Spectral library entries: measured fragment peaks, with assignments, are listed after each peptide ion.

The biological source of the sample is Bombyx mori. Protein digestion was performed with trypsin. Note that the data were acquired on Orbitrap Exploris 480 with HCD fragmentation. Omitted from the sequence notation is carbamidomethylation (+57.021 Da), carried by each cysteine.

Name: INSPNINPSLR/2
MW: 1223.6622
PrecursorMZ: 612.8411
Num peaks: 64
129.102 24
130.065 7
130.086 12
136.076 20
136.087 46
141.102 10
147.113 18
157.097 8 internal SP-CO
164.082 15
167.082 6 internal SP-H2O
169.097 6
169.134 21
174.088 6 internal NS-CO
175.119 28 y1
183.114 15
184.110 7 internal PN-CO
185.092 9 internal SP
185.165 6
197.129 16
200.139 14 a2
202.082 16 internal NS
211.108 17 b2-NH3
212.103 22 internal PN
217.134 20
228.135 60 b2
233.139 6
245.129 21
261.130 9
270.146 6
277.094 7
281.124 16 internal NSP-H2O
298.137 9 b3-NH3
299.137 7 internal NSP
302.151 33
315.165 16 b3
325.188 8 internal PNI
357.070 10
357.193 8
373.185 7
380.196 9
405.197 16
428.229 10
433.190 16
439.230 7 internal PNIN
450.218 37
455.261 8 y4-NH3
455.760 33 y8 2+
472.289 66 y4
490.269 6 y9-H2O 2+
490.772 6 y9-H2O 2+ iso1
499.278 10 y9 2+
504.227 6
509.238 7 b5-NH3
530.301 8
568.270 8
586.330 75 y5
594.295 13
595.275 12
699.417 37 y6
813.459 36 y7
910.513 100 y8
997.545 63 y9
1010.491 14
1111.581 18 y10
Confidence in the match: near certain

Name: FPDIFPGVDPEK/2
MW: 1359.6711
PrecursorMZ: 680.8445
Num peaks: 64
147.113 30 y1
159.092 20
169.097 6
169.134 9
175.087 24
175.119 25
181.097 9
183.149 8
185.092 12
197.129 8
199.108 7
199.181 7
201.123 10
207.114 8
213.087 70
217.135 23 a2
219.150 23
227.102 15
233.129 13
243.132 8
245.131 16 b2
246.091 8
247.145 19
254.150 8 internal PGV
261.124 11
276.156 10 y2
288.171 8
291.167 16
292.130 9
298.178 8
316.165 10
326.172 48 internal PDI
360.156 45 b3
369.178 39 internal PGVD
373.209 81 y3
388.222 8
401.218 7 internal FPGV
402.201 12
406.123 7
419.225 12
427.197 7
445.245 34 a4
473.240 25 b4
488.238 15 y4
516.246 16
532.312 18
592.317 13
595.274 7 internal PGVDPE
644.322 8 y6
645.341 7
674.291 7
734.384 10
735.390 12
741.380 100 y7
773.363 11
847.467 14
881.478 9
888.450 39 y8
959.503 6
980.541 10
1001.541 11 y9
1116.565 22 y10
1222.690 7
1223.663 8
Confidence in the match: near certain

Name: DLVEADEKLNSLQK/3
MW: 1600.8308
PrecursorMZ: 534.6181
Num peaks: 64
156.102 3
159.092 4
169.098 5
169.134 8
173.092 3
175.119 8
183.113 7
185.165 4
194.082 4
197.128 4
199.181 4
201.124 100 a2
207.111 4
211.108 9 b2-H2O
213.051 3
228.134 10
229.118 33 b2
235.108 3
240.134 7
244.166 10
257.161 6 y2-H2O
258.146 8 y2-NH3
261.161 3
275.171 5 y2
283.111 3
305.182 7
311.173 3
316.096 6
323.146 6
344.169 3
376.222 8
419.246 4
421.145 3
436.232 3
443.744 3
444.238 4
471.276 3 y8-H2O 2+
475.288 3 y4
475.743 8
476.236 4
480.282 3 y8 2+
484.765 3
485.239 5
504.250 5
523.289 8
537.791 3 y9 2+
573.318 5 y10 2+
573.812 4
589.333 6 y5
628.828 5 y11-H2O 2+
636.374 6
637.833 6 y11 2+
669.320 3
687.344 10
687.868 4
696.384 4
702.415 10 y6
776.431 21
830.515 5 y7
840.430 17
887.458 4
959.558 4 y8
1074.574 5 y9
1145.620 5 y10
Confidence in the match: near certain